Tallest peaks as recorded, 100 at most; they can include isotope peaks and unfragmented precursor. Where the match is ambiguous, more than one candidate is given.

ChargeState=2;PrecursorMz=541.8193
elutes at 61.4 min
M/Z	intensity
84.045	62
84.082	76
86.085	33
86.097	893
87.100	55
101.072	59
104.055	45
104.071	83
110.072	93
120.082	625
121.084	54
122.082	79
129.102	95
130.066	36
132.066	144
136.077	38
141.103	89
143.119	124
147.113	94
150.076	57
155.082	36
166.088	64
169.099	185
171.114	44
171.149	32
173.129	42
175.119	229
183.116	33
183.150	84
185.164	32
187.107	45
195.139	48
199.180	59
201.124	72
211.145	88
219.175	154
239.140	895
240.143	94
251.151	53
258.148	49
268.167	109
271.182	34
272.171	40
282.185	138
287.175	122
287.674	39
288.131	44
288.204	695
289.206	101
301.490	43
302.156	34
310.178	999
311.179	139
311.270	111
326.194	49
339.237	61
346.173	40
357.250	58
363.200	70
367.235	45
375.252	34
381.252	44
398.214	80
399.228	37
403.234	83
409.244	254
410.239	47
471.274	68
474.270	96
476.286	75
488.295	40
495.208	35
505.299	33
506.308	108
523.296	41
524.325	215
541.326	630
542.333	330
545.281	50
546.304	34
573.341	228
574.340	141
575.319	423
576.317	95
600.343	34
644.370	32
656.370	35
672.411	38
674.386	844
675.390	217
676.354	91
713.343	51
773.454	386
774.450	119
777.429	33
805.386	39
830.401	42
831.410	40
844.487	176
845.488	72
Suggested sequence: (fo)-LPAVVTADLR (highly likely, 90%)
Elemental formula: C48H83N13O15
Calculated mass: 1081.6132 Da
Intensity explained: 58%
Bonds covered: 9 of 9
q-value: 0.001
Organism: Homo sapiens
Neutral mass: 1081.624 Da
Residues whose order the peaks leave open: none
What each peak is:
mz,ion
175.119,y1
288.204,y2
403.234,y3
474.270,y4
575.319,y5
674.386,y6
773.454,y7
844.487,y8
471.274,y9^2
239.140,b2
310.178,b3
409.244,b4
271.182,y2-NH3
656.370,y6-H2O
777.429,b8-H2O
211.145,a2
282.185,a3
381.252,a4
141.103,internal PA-CO
143.119,internal AV-CO
169.099,internal PA
171.114,internal AV
173.129,internal VT-CO
201.124,internal VT
268.167,internal PAV
367.235,internal PAVV
86.097,L/I immonium
87.100,L/I immonium+i
240.143,b2+i
289.206,y2+i
311.179,b3+i
576.317,y5+i
675.390,y6+i
845.488,y8+i

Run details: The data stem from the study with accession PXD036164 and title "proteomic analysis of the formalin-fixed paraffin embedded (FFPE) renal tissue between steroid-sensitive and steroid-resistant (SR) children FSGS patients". Sampled organism(s): Homo sapiens. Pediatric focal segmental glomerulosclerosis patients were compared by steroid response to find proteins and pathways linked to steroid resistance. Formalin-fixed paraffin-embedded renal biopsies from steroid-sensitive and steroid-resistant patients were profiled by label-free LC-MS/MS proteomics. Sample details: material: kidney biopsy, formalin-fixed paraffin-embedded; clinical group: focal segmental glomerulosclerosis (children). The protein sample was treated with trypsin for digestion. Recorded with HCD fragmentation (instrument: Q Exactive HF).